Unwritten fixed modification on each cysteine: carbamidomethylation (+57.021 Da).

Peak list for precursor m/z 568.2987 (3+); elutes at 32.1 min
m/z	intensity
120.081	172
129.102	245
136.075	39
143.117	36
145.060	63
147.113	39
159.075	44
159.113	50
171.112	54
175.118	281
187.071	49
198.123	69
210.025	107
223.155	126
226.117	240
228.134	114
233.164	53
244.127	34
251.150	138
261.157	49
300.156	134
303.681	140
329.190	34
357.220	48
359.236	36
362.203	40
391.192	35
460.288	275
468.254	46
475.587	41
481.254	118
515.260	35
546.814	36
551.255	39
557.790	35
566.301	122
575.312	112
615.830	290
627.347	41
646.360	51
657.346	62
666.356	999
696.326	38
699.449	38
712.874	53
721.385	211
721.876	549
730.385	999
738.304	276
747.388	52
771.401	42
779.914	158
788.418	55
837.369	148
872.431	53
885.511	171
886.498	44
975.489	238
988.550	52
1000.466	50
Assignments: 175.118 -> y1 +R, 359.236 -> y3 +AL, 460.288 -> y4 +T, 575.312 -> y5 +D, 747.388 -> y7 +TA, 975.489 -> y9 +PM, 566.301 -> y10^2 +R, 615.830 -> y11^2 +V, 666.356 -> y12^2 +T, 730.385 -> y13^2 +Q, 779.914 -> y14^2 +V, 145.060 -> b2 +GS, 244.127 -> b3 +V, 557.790 -> y10-NH3^2, 657.346 -> y12-H2O^2, 721.385 -> y13-H2O^2, 721.876 -> y13-NH3^2, 771.401 -> y14-NH3^2, 226.117 -> b3-H2O, 159.075 -> internal-AD-CO, 187.071 -> internal-AD, 228.134 -> internal-VQ, 357.220 -> internal-TVR
Shortlist:
1. GSVQTVRPMTADTALR [high, 99%]
Chemical formula: C70H123N23O24S | Calculated mass: 1701.8832 Da | Measured neutral mass: 1701.874 Da | Order not shown by the fragments: G1-S2, P8-M9, T10-A11, A14-L15

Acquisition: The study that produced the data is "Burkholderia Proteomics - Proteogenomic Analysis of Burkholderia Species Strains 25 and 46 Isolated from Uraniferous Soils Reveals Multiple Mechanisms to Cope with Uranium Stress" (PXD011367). The analysed material came from Burkholderia sp. H5.7(2011). Protein digestion was performed with trypsin. Data acquired on Q Exactive.